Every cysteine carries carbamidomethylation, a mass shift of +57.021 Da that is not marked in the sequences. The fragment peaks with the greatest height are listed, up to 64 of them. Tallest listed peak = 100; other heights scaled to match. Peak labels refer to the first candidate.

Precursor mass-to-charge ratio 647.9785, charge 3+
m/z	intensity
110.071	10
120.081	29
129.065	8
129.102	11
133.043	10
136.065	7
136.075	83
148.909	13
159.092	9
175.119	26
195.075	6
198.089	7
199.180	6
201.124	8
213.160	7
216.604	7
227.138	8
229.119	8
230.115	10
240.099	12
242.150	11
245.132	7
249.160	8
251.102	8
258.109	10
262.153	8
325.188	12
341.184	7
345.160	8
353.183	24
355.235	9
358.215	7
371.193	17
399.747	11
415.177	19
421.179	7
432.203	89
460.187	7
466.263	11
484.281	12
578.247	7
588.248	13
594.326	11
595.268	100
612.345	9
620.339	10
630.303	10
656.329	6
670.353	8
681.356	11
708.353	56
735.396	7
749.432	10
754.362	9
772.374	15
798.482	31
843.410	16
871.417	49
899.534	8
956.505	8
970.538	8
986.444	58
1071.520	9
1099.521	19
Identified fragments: 175.119 is y1 | 432.203 is y3 | 216.604 is y3 2+ | 595.268 is y4 | 708.353 is y5 | 871.417 is y6 | 986.444 is y7 | 1099.521 is y8 | 258.109 is b2 | 371.193 is b3 | 484.281 is b4 | 612.345 is b5 | 772.374 is b6 | 843.410 is b7 | 956.505 is b8 | 1071.520 is b9 | 415.177 is y3-NH3 | 578.247 is y4-NH3 | 240.099 is b2-H2O | 353.183 is b3-H2O | 466.263 is b4-H2O | 594.326 is b5-H2O | 754.362 is b6-H2O | 230.115 is a2 | 201.124 is int. LD-CO | 229.119 is int. LD | 242.150 is int. QL | 345.160 is int. CAL | 355.235 is int. QLL | 460.187 is int. CALD | 133.043 is immonium C(cam) | 136.075 is immonium Y
Candidate: EQLLQCALDYLYPCR
Match probability: 0.99
Mass error: +0.6 ppm
Explained intensity: 70%
Protein: Variable surface lipoprotein (TGME49_306350, S8EVK4)
Position in protein: 150-164
Organism: Toxoplasma gondii
Observed mass: 1940.914 Da
Stretches of unproven order: E1-Q2, P13-C14

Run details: Sample organism: Toxoplasma gondii ME49. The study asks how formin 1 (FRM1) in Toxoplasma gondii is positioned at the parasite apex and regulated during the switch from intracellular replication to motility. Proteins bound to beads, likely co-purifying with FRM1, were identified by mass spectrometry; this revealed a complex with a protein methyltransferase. Recorded for this sample: strain: ME49; extract: in-gel tryptic digest. Proteolytic enzyme: trypsin. Data were collected on Orbitrap Eclipse.